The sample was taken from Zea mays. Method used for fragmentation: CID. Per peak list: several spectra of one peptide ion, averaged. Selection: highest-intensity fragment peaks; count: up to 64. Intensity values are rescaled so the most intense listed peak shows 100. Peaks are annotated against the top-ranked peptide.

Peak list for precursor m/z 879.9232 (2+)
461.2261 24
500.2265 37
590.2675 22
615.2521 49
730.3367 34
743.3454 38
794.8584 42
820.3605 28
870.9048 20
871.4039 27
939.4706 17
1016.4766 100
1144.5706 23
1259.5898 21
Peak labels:
461.2261: y4
590.2675: y5
820.3605: y7
1016.4766: y9
1144.5706: y10
1259.5898: y11
730.3367: y13++
794.8584: y14++
500.2265: b5
615.2521: b6
743.3454: b7
939.4706: b9
870.9048: prec-H2O++
871.4039: prec-NH3++
Putative peptide: AVEAEDKPVTEEANEK
How sure: almost certain, 99%
Mods: none | Molecular formula: C73H119N19O31 | Share of listed intensity explained: 100% | Bonds covered: 8 of 15